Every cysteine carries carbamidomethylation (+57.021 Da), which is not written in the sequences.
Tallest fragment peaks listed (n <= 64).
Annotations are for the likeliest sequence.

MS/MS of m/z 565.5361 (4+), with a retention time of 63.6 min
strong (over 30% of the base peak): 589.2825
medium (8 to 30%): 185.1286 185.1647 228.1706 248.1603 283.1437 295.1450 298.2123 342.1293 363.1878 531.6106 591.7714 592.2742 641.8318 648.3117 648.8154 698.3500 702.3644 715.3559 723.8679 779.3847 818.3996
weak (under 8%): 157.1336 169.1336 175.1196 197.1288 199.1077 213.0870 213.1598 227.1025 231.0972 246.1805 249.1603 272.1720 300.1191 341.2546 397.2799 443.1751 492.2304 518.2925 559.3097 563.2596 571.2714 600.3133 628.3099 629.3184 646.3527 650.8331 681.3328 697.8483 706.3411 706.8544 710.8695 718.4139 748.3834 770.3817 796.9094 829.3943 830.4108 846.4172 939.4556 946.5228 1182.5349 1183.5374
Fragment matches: y2 +TK (248.1603) | y3 +D (363.1878) | y4 +E (492.2304) | y5 +P (589.2825) | y5^2 (295.1450) | y6 +L (702.3644) | b2 +VK (228.1706) | b3 +I (341.2546) | b7 (829.3943) | b10^2 +KIE (600.3133) | b11^2 +T (650.8331) | b12^2 +E (715.3559) | b13^2 +Q (779.3847) | y5-18 (571.2714) | b11-18^2 (641.8318) | b13-18^2 (770.3817) | int. PE-28 (199.1077) | int. ET-18 (213.0870) | int. PE (227.1025) | int. ET (231.0972) | int. PED (342.1293) | int. PEDT (443.1751)
Proposed peptides: {"VKIDDEEKIETEQLPEDTK": "99%"}
PTMs: none
Monoisotopic mass: 2258.1166 Da
Precursor mass error: -0.6 ppm
Bonds covered: 11 of 18
Protein's organism: Nematostella vectensis
Observed mass: 2258.115 Da
Stretches of unproven order: V1-K2, D4-E7, K8-E10, T18-K19

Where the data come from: The material is from Nematostella vectensis. enzyme=trypsin. Instrument used: Q Exactive. Fragmentation used: HCD.